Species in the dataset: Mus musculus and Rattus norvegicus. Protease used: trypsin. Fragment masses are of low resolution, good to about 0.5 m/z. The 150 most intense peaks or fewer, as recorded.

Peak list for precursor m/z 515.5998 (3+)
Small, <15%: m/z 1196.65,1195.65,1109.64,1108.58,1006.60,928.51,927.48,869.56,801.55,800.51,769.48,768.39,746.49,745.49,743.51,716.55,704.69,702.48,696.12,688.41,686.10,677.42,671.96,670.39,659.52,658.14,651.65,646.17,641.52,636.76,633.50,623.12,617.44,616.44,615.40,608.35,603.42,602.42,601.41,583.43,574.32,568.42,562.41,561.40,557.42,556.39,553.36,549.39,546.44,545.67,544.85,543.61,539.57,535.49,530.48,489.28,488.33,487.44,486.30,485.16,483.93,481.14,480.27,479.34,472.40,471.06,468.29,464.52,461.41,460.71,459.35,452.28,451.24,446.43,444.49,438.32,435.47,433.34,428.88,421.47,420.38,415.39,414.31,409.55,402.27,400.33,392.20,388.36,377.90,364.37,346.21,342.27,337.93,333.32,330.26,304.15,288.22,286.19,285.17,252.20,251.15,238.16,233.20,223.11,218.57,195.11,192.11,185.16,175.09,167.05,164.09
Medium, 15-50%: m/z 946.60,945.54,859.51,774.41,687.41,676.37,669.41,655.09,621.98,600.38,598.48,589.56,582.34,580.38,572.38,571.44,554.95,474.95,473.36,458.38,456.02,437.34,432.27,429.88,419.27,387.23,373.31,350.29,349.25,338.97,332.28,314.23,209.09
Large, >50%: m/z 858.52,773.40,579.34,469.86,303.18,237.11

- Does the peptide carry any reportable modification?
  Yep: dehydration on S8.

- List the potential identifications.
  HVISYSLS[-18.0106]PFEQR
Probability: 90%

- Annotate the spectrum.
  175.09 (y1); 209.09 (a2); 237.11 (b2); 286.19 (y2-NH3); 303.18 (y2); 332.28 (b3-H2O); 338.97 (y5²⁺); 373.31 (y6²⁺); 419.27 (b4-H2O); 420.38 (b4-H2O isotope); 429.88 (y7²⁺); 432.27 (y3); 433.34 (y3 isotope); 435.47 (b8²⁺); 437.34 (b4); 438.32 (b4 isotope); 473.36 (y8²⁺); 474.95 (b9-H2O²⁺); 483.93 (b9²⁺); 554.95 (y9²⁺); 557.42 (b10²⁺); 579.34 (y4); 580.38 (y4 isotope); 582.34 (b5-H2O); 583.43 (b5-H2O isotope); 598.48 (y10²⁺); 600.38 (b5); 601.41 (b5 isotope); 621.98 (b11²⁺); 655.09 (y11²⁺); 669.41 (b6-H2O); 670.39 (b6-H2O isotope); 676.37 (y5); 687.41 (b6); 688.41 (b6 isotope); 704.69 (y12²⁺); 745.49 (y6); 746.49 (y6 isotope); 800.51 (b7); 858.52 (y7); 859.51 (y7 isotope); 869.56 (b8); 927.48 (y8-H2O); 945.54 (y8); 946.60 (y8 isotope); 1108.58 (y9); 1109.64 (y9 isotope); 1195.65 (y10); 1196.65 (y10 isotope)